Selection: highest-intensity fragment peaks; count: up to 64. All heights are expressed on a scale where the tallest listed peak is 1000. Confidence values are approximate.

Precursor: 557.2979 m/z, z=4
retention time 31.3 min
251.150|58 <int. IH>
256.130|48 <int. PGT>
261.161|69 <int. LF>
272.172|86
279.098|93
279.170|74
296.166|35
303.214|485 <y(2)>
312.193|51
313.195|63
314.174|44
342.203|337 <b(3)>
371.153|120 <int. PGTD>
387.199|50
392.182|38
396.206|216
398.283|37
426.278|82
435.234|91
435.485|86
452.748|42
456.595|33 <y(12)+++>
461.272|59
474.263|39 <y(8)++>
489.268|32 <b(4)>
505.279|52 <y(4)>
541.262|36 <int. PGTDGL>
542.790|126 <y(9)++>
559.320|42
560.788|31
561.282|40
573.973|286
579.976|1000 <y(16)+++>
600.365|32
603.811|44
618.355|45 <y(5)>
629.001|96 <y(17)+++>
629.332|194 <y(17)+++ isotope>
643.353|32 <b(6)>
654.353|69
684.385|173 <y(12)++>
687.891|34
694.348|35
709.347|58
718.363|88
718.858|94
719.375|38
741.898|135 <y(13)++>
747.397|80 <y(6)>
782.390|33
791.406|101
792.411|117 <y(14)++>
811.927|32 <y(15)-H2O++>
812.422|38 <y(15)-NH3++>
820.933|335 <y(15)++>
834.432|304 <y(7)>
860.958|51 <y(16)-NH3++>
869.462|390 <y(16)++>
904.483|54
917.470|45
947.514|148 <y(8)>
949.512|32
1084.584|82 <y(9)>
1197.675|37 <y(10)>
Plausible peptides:
* VELFPGTDGLIHISELSDKR - secure, 99%
Modifications: none
Chemical formula: C99H160N26O32
Matched intensity: 67%
Backbone bonds with an ion: 14 of 19
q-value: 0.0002
Observed mass: 2225.162 Da
Termini: one end was not made by the enzyme

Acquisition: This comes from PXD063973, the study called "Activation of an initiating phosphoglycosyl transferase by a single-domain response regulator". The sample was sourced from Myxococcus xanthus DK 1622. The study asks how the phosphorylated single-domain response regulator EpsW activates exopolysaccharide biosynthesis in Myxococcus xanthus. It compares whole-cell proteomes of an epsW deletion mutant and wild type, and uses MiniTurbo proximity labelling (mTurbo-EpsW versus an sfGFP-mTurbo control) in wild type, difE and difD difG mutant backgrounds to find EpsW interaction partners. Sample details: strain: DK1622 background; material: cells. The digest was prepared with trypsin. The peptide ions were fragmented by HCD; the mass spectrometer was Orbitrap Exploris 480.